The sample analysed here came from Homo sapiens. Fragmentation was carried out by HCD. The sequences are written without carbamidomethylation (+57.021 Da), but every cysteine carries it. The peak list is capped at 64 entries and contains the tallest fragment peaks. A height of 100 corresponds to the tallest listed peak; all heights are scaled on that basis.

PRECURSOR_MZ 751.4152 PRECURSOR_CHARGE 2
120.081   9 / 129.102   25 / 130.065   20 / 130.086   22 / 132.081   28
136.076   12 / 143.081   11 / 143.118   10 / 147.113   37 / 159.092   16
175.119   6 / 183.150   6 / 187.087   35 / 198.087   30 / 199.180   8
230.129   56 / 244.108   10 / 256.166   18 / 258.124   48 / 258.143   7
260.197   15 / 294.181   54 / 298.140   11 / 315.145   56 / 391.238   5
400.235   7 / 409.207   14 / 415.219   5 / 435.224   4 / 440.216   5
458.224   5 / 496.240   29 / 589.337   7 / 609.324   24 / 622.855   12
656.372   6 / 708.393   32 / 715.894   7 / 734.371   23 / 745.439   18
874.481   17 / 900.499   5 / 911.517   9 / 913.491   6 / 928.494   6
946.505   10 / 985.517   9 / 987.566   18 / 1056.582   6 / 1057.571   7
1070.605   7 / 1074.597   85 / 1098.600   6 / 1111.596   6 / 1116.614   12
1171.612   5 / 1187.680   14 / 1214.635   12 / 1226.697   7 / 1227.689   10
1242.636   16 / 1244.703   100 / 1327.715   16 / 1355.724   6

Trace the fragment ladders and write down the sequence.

Precursor at m/z 751.4152 and 2+, hence neutral mass 1500.816 Da.

y-ion series, C-terminus onward, starting at 19.018 (water plus a proton):
y1 147.113: +128.095 = K
y2 260.197: +113.084 = L/I
y3 391.238: +131.041 = M
y5 589.337: +198.099 = maybe P + T; order not shown
y6 745.439: +156.102 = R
y7 874.481: +129.042 = E
y8 987.566: +113.085 = L/I
y9 1074.597: +87.031 = S
y10 1187.680: +113.083 = L/I
y11 1244.703: +57.023 = G
The whole peptide (MH+) lies 257.12 above the last y ion, matching maybe A + W, or E + K, or E + Q; order not shown

b-ion ladder, read starting at the N-terminus, from a single proton (1.007):
b2 258.124: +257.117 = maybe A + W, or E + Q; order not shown
b3 315.145: +57.021 = G
b(n) 913.491: +598.346 = an unresolved gap
b(n) 1111.596: +198.105 = maybe P + T; order not shown
b(n) 1242.636: +131.040 = M
b(n) 1355.724: +113.088 = L/I
Whole peptide (MH+, less water) minus the last b ion: 128.09 = K

What the steps support is [257.117 Da]GLSLER[198.105 Da]MLK; they leave the rest open. L is written for L/I.

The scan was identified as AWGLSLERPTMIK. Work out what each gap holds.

257.117 Da is AW, whose residues add up to 257.116.
198.105 Da is PT, whose residues add up to 198.100.
Whole peptide: calculated 1500.812 Da, measured 1500.816.

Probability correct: 0.99
Matched peaks: 147.113 is y1 | 260.197 is y2 | 391.238 is y3 | 589.337 is y5 | 745.439 is y6 | 874.481 is y7 | 987.566 is y8 | 1074.597 is y9 | 1187.680 is y10 | 1244.703 is y11 | 622.855 is y11++ | 715.894 is y12++ | 258.124 is b2 | 315.145 is b3 | 913.491 is b8 | 1111.596 is b10 | 1242.636 is b11 | 1355.724 is b12 | 129.102 is y1-H2O | 130.086 is y1-NH3 | 1056.582 is y9-H2O | 1057.571 is y9-NH3 | 1226.697 is y11-H2O | 230.129 is a2 | 1214.635 is a11 | 1327.715 is a12 | 244.108 is int. WG | 258.143 is int. GLS | 159.092 is Imm-W